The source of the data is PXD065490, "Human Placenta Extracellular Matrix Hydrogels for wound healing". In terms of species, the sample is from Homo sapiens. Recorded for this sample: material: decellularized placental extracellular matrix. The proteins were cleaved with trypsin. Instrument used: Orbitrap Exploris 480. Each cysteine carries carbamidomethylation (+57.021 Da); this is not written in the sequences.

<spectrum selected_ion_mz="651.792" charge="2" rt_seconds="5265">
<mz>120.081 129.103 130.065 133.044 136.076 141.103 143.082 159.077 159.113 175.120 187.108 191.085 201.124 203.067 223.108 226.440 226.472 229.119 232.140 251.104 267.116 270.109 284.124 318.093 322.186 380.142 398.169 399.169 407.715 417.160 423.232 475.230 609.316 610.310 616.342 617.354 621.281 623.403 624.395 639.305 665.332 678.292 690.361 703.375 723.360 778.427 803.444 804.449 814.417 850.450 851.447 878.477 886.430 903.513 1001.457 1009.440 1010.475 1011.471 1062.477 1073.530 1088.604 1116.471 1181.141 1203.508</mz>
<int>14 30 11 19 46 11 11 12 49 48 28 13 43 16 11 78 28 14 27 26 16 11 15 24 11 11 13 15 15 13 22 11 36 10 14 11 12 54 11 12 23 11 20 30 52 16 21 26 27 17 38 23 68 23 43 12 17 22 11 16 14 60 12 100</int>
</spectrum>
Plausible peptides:
1) VSDDYNWTFR (high, 99%)
Elemental formula: C59H79N15O19
Share of listed intensity explained: 40%
Backbone bonds with an ion: 9 of 9
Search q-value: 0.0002
Protein: Serine palmitoyltransferase 3 (SPTLC3, Q9NUV7)
Location: 144-153
Protein's organism: Homo sapiens
Peak assignments: 120.081 imm(F), 136.076 imm(Y), 159.113 a_2, 175.120 y_1, 187.108 b_2, 284.124 b_3-H2O, 318.093 SDD internal, 322.186 y_2, 417.160 b_4, 423.232 y_3, 609.316 y_4, 723.360 y_5, 886.430 y_6, 1001.457 y_7, 1116.471 y_8, 1203.508 y_9